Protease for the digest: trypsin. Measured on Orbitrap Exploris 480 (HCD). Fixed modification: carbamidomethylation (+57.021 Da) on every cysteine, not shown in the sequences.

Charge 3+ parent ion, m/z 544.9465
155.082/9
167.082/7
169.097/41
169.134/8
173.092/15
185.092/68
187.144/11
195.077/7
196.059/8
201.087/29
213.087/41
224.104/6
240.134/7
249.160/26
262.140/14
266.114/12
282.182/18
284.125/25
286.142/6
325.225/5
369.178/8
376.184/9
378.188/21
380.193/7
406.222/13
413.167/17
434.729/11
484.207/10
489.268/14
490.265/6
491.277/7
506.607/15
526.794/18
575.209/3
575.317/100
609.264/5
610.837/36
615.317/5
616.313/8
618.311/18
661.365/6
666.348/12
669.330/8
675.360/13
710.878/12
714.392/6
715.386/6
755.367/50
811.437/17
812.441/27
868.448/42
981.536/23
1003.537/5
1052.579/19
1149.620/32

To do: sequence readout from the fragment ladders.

At charge 3+, a precursor m/z of 544.9465 gives a neutral mass of 1631.818 Da.

Here is the y series, read from the C-terminus and starting from water plus a proton (19.018):
y2 262.140: +243.122 = maybe D + K, or R + S; order not shown
y3 376.184: +114.044 = N
y4 489.268: +113.084 = L/I
y5 618.311: +129.043 = E
y6 755.367: +137.056 = H
y7 868.448: +113.081 = L/I
y8 981.536: +113.088 = L/I
y9 1052.579: +71.043 = A
y10 1149.620: +97.041 = P
Last y ion to MH+: 483.20 = a gap (residues unknown)

Reading the b ions from the N-terminus, with a proton (1.007) as the start:
b2 213.087: +212.080 = maybe D + P; order not shown
b3 284.125: +71.038 = A
b4 413.167: +129.042 = E
b5 484.207: +71.040 = A

Sequence with mass gaps: <212.080>AEAPALLHELN<243.122>. I and L are not distinguished.

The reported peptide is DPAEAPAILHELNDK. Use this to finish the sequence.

212.080: DP, 212.080 by calculation
243.122: DK, 243.122 by calculation
Whole peptide: calculated 1631.816 Da, measured 1631.818.

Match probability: 0.99
Peak assignments: y_2 +DK 262.140, y_3 +N 376.184, y_4 +L 489.268, y_5 +E 618.311, y_6 +H 755.367, y_6^2 378.188, y_7 +L 868.448, y_7^2 434.729, y_8 +I 981.536, y_8^2 491.277, y_9 +A 1052.579, y_9^2 526.794, y_10 +P 1149.620, y_10^2 575.317, y_11^2 +A 610.837, y_12^2 +E 675.360, y_13^2 +A 710.878, y_14^3 +P 506.607, b_2 +DP 213.087, b_3 +A 284.125, b_4 +E 413.167, b_5 +A 484.207, y_6-H2O^2 369.178, y_12-H2O^2 666.348, b_2-H2O 195.077, b_3-H2O 266.114, a_2 185.092, internal-PA 169.097, internal-AE-CO 173.092, internal-AE 201.087, internal-APA 240.134, internal-PAI 282.182, internal-LHE 380.193, internal-PAILHE 661.365